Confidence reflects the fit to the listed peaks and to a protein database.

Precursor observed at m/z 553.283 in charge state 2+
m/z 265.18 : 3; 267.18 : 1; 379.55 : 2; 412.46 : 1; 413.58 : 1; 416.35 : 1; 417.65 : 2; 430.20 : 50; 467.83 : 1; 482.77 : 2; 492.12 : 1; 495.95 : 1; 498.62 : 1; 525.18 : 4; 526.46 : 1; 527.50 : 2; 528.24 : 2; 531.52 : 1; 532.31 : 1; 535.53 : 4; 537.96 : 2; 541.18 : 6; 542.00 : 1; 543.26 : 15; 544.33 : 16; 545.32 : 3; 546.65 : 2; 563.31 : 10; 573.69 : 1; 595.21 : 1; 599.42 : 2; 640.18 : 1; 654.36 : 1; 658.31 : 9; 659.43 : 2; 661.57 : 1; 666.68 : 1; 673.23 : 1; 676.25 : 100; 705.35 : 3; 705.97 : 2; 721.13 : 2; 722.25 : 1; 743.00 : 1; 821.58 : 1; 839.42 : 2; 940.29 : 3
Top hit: TSINFIYTF
Est. probability: 99%
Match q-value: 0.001
Peaks accounted for:
m/z 265.18 : 3 (?); 267.18 : 1 (?); 379.55 : 2 (?); 412.46 : 1 (?); 413.58 : 1 (?); 416.35 : 1 (?); 417.65 : 2 (?); 430.20 : 50 (y3); 467.83 : 1 (?); 482.77 : 2 (?); 492.12 : 1 (?); 495.95 : 1 (?); 498.62 : 1 (?); 525.18 : 4 (y4-H2O); 526.46 : 1 (?); 527.50 : 2 (?); 528.24 : 2 (?); 531.52 : 1 (?); 532.31 : 1 (?); 535.53 : 4 (?); 537.96 : 2 (?); 541.18 : 6 (?); 542.00 : 1 (?); 543.26 : 15 (y4); 544.33 : 16 (precursor-H2O(2+)); 545.32 : 3 (?); 546.65 : 2 (?); 563.31 : 10 (b5); 573.69 : 1 (?); 595.21 : 1 (?); 599.42 : 2 (?); 640.18 : 1 (?); 654.36 : 1 (?); 658.31 : 9 (b6-H2O); 659.43 : 2 (b6-H2O+i); 661.57 : 1 (?); 666.68 : 1 (?); 673.23 : 1 (?); 676.25 : 100 (b6); 705.35 : 3 (?); 705.97 : 2 (?); 721.13 : 2 (?); 722.25 : 1 (?); 743.00 : 1 (?); 821.58 : 1 (?); 839.42 : 2 (b7); 940.29 : 3 (?)

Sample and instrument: The study's record names Bathymodiolus thermophilus and Bathymodiolus azoricus. Experimental condition: material: gill tissue. Peptides were generated by digestion with trypsin. Expect fragment mass errors of up to 0.5 m/z.